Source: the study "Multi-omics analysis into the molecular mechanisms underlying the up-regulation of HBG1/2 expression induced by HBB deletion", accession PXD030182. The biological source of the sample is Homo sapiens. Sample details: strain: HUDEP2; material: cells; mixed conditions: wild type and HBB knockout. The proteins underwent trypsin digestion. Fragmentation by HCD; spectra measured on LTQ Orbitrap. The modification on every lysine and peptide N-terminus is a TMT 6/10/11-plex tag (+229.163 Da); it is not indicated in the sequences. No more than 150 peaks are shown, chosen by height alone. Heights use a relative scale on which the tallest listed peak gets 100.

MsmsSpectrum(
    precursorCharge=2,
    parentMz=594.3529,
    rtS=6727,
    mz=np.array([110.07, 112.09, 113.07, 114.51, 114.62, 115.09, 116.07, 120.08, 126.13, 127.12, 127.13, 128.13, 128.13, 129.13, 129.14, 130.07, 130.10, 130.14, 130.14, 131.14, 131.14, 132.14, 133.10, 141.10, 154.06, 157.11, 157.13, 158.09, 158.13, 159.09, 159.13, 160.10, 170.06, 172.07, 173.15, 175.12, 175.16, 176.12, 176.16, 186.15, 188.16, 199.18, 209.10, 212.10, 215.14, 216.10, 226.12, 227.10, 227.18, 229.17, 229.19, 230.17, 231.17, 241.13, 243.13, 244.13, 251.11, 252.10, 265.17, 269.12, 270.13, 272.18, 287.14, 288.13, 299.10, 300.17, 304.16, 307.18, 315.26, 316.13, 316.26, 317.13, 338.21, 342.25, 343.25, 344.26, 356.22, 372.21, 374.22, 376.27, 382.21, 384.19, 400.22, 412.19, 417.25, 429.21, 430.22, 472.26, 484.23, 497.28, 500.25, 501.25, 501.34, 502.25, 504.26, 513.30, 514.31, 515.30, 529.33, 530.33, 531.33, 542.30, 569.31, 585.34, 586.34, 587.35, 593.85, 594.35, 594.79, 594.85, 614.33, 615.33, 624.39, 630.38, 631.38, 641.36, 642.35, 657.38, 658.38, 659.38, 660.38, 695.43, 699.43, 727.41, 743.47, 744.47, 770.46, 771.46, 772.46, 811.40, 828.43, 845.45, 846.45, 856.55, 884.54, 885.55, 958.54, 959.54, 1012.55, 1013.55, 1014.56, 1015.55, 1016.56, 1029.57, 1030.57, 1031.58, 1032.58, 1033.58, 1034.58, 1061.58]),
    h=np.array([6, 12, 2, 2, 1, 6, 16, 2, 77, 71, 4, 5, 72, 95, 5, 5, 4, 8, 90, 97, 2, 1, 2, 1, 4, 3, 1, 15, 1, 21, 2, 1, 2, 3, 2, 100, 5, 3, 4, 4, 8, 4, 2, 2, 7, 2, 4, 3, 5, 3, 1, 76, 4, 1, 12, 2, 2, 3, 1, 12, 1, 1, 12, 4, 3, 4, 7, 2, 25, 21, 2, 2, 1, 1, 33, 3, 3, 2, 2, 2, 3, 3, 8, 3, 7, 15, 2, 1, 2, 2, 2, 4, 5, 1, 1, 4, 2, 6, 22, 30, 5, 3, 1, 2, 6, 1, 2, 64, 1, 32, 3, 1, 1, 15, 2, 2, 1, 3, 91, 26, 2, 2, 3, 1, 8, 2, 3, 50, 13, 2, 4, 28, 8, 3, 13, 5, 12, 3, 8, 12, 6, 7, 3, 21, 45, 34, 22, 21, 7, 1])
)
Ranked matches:
1) LWELLER [0.99]
Modifications: only the fixed ones; Matched intensity: 77%; Backbone bonds with an ion: 6 of 6; Order taken from the database: none
Explained peaks: 112.09 -> imm(R-NH3), 126.13 -> tag reporter, 127.12 -> tag reporter, 127.13 -> tag reporter, 128.13 -> tag reporter, 128.13 -> tag reporter, 129.13 -> tag reporter, 129.14 -> tag reporter, 130.14 -> tag reporter, 130.14 -> tag reporter, 131.14 -> tag reporter, 131.14 -> tag reporter, 132.14 -> tag reporter M+1, 157.11 -> y(1)-H2O, 158.09 -> y(1)-NH3, 159.09 -> imm(W), 160.10 -> imm(W) M+1, 175.12 -> y(1), 176.12 -> y(1) M+1, 199.18 -> internal-LL-CO, 215.14 -> internal-EL-CO, 227.18 -> internal-LL, 230.17 -> tag ion, 231.17 -> tag ion M+1, 243.13 -> internal-EL, 287.14 -> y(2)-NH3, 288.13 -> internal-WE-CO, 304.16 -> y(2), 315.26 -> a(1), 316.13 -> internal-WE, 316.26 -> a(1) M+1, 317.13 -> internal-WE M+1, 338.21 -> internal-ELL-H2O, 343.25 -> b(1), 344.26 -> b(1) M+1, 356.22 -> internal-ELL, 400.22 -> y(3)-NH3, 417.25 -> y(3), 429.21 -> internal-WEL, 430.22 -> internal-WEL M+1, 501.34 -> a(2), 513.30 -> y(4)-NH3, 514.31 -> y(4)-NH3 M+1, 529.33 -> b(2), 530.33 -> y(4), 531.33 -> y(4) M+1, 542.30 -> internal-WELL, 585.34 -> precursor-H2O++, 594.35 -> precursor++, 594.85 -> precursor++ M+1, 630.38 -> a(3), 631.38 -> a(3) M+1, 641.36 -> y(5)-H2O, 642.35 -> y(5)-NH3, 658.38 -> b(3), 659.38 -> b(3) M+1, 660.38 -> b(3) M+2, 743.47 -> a(4), 744.47 -> a(4) M+1, 771.46 -> b(4), 772.46 -> b(4) M+1, 828.43 -> y(6)-NH3, 845.45 -> y(6), 846.45 -> y(6) M+1, 856.55 -> a(5), 884.54 -> b(5), 885.55 -> b(5) M+1